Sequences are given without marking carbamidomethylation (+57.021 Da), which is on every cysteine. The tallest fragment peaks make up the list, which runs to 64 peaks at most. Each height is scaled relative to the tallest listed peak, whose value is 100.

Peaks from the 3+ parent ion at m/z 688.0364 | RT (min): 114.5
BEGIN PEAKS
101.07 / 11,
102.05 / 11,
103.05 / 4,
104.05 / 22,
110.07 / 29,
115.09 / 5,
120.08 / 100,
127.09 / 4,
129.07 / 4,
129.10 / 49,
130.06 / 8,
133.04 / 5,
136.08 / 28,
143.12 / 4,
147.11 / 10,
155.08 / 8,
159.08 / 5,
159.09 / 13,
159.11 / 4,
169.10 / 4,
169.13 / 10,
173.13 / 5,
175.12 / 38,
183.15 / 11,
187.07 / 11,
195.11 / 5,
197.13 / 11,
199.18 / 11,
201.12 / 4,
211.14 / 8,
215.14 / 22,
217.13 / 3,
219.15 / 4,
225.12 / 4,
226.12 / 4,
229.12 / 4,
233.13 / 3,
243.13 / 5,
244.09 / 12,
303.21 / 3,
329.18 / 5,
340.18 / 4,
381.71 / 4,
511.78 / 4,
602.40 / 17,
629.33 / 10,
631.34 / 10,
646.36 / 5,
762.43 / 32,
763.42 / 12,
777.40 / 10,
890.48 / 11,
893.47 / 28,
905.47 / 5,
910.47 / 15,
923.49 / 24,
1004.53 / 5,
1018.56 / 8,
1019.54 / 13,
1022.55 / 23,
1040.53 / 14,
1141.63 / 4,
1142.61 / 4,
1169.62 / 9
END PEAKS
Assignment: ELNARPLEVFMCSVLKR
How sure: almost certain, 99%
Runners-up: -
Mods: only the fixed ones; Elemental formula: C90H152N26O25S2; Error: +0.5 ppm; Explained intensity: 55%; Bonds covered: 8 of 16; Protein match: Small COPII coat GTPase SAR1B (Sar1b, Q9CQC9); Measured neutral mass: 2061.087 Da; Stretches of unproven order: E1-L2, N3-E8, S13-L15
Fragment matches:
BEGIN PEAKS
101.07 / 11 [n/a],
102.05 / 11 [a1],
103.05 / 4 [n/a],
104.05 / 22 [imm M],
110.07 / 29 [n/a],
115.09 / 5 [n/a],
120.08 / 100 [imm F],
127.09 / 4 [n/a],
129.07 / 4 [n/a],
129.10 / 49 [n/a],
130.06 / 8 [n/a],
133.04 / 5 [imm C(cam)],
136.08 / 28 [n/a],
143.12 / 4 [n/a],
147.11 / 10 [n/a],
155.08 / 8 [n/a],
159.08 / 5 [n/a],
159.09 / 13 [n/a],
159.11 / 4 [n/a],
169.10 / 4 [n/a],
169.13 / 10 [n/a],
173.13 / 5 [n/a],
175.12 / 38 [y1],
183.15 / 11 [internal-PL-CO],
187.07 / 11 [n/a],
195.11 / 5 [n/a],
197.13 / 11 [n/a],
199.18 / 11 [n/a],
201.12 / 4 [internal-EV-CO],
211.14 / 8 [internal-PL],
215.14 / 22 [a2],
217.13 / 3 [n/a],
219.15 / 4 [n/a],
225.12 / 4 [b2-H2O],
226.12 / 4 [n/a],
229.12 / 4 [internal-EV],
233.13 / 3 [n/a],
243.13 / 5 [b2],
244.09 / 12 [n/a],
303.21 / 3 [y2],
329.18 / 5 [a3],
340.18 / 4 [internal-PLE],
381.71 / 4 [y6++],
511.78 / 4 [b9++],
602.40 / 17 [y5],
629.33 / 10 [n/a],
631.34 / 10 [n/a],
646.36 / 5 [n/a],
762.43 / 32 [y6],
763.42 / 12 [n/a],
777.40 / 10 [n/a],
890.48 / 11 [n/a],
893.47 / 28 [y7],
905.47 / 5 [b8-H2O],
910.47 / 15 [y15++],
923.49 / 24 [b8],
1004.53 / 5 [b9-H2O],
1018.56 / 8 [n/a],
1019.54 / 13 [n/a],
1022.55 / 23 [b9],
1040.53 / 14 [y8],
1141.63 / 4 [a10],
1142.61 / 4 [n/a],
1169.62 / 9 [b10]
END PEAKS

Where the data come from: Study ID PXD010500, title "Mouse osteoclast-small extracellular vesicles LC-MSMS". This sample is of Mus musculus origin. Conditions of this sample: strain: RAW264.7; material: small extracellular vesicles from maturing osteoclasts; treatment: RANKL 100 ng/mL and M-CSF 10 ng/mL; medium: alpha-MEM with 10% FBS; extract: 100,000 g pellet, tryptic digest. Enzymatic digestion was performed using trypsin. Data were collected on Q Exactive.